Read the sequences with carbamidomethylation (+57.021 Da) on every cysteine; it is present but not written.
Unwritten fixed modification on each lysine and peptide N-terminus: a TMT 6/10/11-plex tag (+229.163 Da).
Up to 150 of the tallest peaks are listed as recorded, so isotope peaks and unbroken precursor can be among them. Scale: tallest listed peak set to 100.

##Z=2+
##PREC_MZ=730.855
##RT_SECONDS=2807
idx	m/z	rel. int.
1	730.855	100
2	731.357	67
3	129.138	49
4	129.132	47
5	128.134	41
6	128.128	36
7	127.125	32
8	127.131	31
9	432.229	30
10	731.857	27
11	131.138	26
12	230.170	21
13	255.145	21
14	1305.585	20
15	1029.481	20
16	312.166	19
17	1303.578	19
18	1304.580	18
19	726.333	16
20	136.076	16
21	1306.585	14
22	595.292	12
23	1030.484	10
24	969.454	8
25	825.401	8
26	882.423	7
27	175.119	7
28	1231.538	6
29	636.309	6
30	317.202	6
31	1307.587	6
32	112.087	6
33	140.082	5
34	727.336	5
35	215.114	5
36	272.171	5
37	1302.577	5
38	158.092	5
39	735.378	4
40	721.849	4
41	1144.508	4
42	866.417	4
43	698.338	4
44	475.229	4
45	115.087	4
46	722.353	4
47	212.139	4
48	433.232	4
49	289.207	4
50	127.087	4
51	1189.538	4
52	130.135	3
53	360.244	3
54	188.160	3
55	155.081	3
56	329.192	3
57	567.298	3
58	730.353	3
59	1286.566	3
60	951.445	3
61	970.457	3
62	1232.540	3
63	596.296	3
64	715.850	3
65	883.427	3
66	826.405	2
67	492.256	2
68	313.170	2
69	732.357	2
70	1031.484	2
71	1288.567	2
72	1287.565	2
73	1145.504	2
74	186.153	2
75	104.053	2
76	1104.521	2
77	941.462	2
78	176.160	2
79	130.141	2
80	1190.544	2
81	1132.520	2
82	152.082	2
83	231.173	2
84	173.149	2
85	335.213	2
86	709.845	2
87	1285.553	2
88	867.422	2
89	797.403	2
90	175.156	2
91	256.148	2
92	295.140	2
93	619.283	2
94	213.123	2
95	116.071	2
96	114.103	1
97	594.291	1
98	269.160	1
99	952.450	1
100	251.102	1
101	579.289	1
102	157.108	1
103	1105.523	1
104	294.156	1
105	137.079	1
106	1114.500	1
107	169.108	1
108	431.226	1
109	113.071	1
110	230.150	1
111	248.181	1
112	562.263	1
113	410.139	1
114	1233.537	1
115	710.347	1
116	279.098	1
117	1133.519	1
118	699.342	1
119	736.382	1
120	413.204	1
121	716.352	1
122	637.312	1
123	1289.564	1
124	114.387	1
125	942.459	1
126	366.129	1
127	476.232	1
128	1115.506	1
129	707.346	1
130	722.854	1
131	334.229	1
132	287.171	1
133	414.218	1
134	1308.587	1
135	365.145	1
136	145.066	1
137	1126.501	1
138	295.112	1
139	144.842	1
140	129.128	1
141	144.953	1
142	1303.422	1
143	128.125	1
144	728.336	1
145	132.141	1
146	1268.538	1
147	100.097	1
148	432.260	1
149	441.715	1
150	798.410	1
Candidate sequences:
  SDYMVGSYGPR (confidence 99%)
Mods: only the fixed ones; Molecular formula: C61[13C]4H98N15[15N]O20S; Intensity explained: 82%; Cleavages seen: 10 of 10; Source protein: Rho GDP-dissociation inhibitor 1 (ARHGDIA, A0A669ESU4)
What each peak is:
Imm-M	104.053
Imm-R-NH3	112.087
internal GP-CO	127.087
reporter ion	127.125
reporter ion	127.131
reporter ion	128.125
reporter ion	128.128
reporter ion	128.134
reporter ion	129.128
reporter ion	129.132
reporter ion	129.138
reporter ion	130.135
reporter ion	130.141
reporter ion	131.138
reporter ion isotope	132.141
Imm-Y	136.076
Imm-Y isotope	137.079
internal GP	155.081
y1-H2O	157.108
y1-NH3	158.092
y1	175.119
whole tag	230.170
whole tag isotope	231.173
internal SY	251.102
y2-NH3	255.145
y2-NH3 isotope	256.148
y2	272.171
internal DY	279.098
a1	289.207
internal YM	295.112
y3-NH3	312.166
y3-NH3 isotope	313.170
b1	317.202
y3	329.192
internal GSYG	365.145
internal DYM	410.139
b2-H2O	414.218
b2	432.229
b2 isotope	433.232
y4-NH3	475.229
y4-NH3 isotope	476.232
y4	492.256
y5-NH3	562.263
a3	567.298
y5	579.289
b3	595.292
b3 isotope	596.296
y6-NH3	619.283
y6	636.309
y6 isotope	637.312
a4	698.338
a4 isotope	699.342
p-H2O++	721.849
p-H2O++ isotope	722.353
p-H2O++ 2nd isotope	722.854
b4	726.333
b4 isotope	727.336
b4 2nd isotope	728.336
p++	730.855
p++ isotope	731.357
p++ 2nd isotope	731.857
p++ 3rd isotope	732.357
y7	735.378
y7 isotope	736.382
a5	797.403
a5 isotope	798.410
b5	825.401
b5 isotope	826.405
y8	866.417
y8 isotope	867.422
b6	882.423
b6 isotope	883.427
a7	941.462
a7 isotope	942.459
b7-H2O	951.445
b7-H2O isotope	952.450
b7	969.454
b7 isotope	970.457
y9	1029.481
y9 isotope	1030.484
y9 2nd isotope	1031.484
a8	1104.521
a8 isotope	1105.523
b8-H2O	1114.500
b8-H2O isotope	1115.506
y10-H2O	1126.501
b8	1132.520
b8 isotope	1133.519
y10	1144.508
y10 isotope	1145.504
b9	1189.538
b9 isotope	1190.544

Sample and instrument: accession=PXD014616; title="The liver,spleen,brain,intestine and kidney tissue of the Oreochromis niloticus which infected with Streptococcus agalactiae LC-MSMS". Organism of origin: Oreochromis niloticus niloticus. Recorded for this sample: fraction: 10. Digestion enzyme: trypsin. Peptides were fragmented with HCD and the spectra were recorded on Q Exactive.